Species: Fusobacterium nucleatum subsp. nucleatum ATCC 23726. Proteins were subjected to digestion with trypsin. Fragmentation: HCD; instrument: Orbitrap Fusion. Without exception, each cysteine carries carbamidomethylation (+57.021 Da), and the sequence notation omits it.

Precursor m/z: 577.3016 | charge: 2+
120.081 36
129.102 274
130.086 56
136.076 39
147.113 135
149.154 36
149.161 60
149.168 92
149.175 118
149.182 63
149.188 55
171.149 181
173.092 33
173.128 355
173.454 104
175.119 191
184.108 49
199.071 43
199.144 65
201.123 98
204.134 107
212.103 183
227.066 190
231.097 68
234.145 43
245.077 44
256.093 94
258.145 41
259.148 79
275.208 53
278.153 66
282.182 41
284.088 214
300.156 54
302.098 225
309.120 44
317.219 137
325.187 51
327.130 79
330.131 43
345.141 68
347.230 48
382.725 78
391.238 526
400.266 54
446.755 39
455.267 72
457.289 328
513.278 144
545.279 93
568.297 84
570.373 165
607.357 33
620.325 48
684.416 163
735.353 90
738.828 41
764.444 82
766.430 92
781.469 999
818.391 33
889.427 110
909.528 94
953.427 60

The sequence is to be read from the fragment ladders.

In neutral form, the 2+ precursor at m/z 577.3016 has a mass of 1152.589 Da.

From the C-terminus, the y series, with water plus one proton (19.018) as its origin:
y1 175.119: +156.101 = R
y3 400.266: +225.147 = a gap that may be K + P (this step gives no order)
y4 457.289: +57.023 = G
y5 570.373: +113.084 = L/I
y6 684.416: +114.043 = N
y7 781.469: +97.053 = P
y ion 909.528: +128.059 = a gap that may be Q, or A + G (this step gives no order)
Subtracting the last y ion from MH+: 244.07 = a gap that may be D + E (this step gives no order)

b series | from N-terminus | start H+ (1.007):
b2 245.077: +244.070 = a gap that may be D + E, or M(+15.99) + P (this step gives no order)
b3 302.098: +57.021 = G

b 302.098 plus y 781.469 differs from the neutral mass plus two protons by 71.04 = A

Combined: <gap 244.070>GAPNLG<gap 225.147>R. These steps give only the mass of each gap. L stands for leucine or isoleucine, which have the same mass.

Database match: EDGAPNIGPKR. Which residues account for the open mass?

The gap of 244.070 is ED, calculated 244.070.
The gap of 225.147 is PK, calculated 225.148.
Peptide mass: 1152.589 Da (calculated).

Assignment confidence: 99%
Marked peaks: 175.119 [y1]; 400.266 [y3]; 457.289 [y4]; 570.373 [y5]; 684.416 [y6]; 781.469 [y7]; 391.238 [y7²⁺]; 909.528 [y9]; 455.267 [y9²⁺]; 245.077 [b2]; 302.098 [b3]; 764.444 [y7-NH3]; 382.725 [y7-NH3²⁺]; 446.755 [y9-NH3²⁺]; 227.066 [b2-H2O]; 284.088 [b3-H2O]; 568.297 [parent-H2O²⁺]; 184.108 [int PN-CO]; 212.103 [int PN]; 325.187 [int PNI]; 607.357 [int PNIGPK]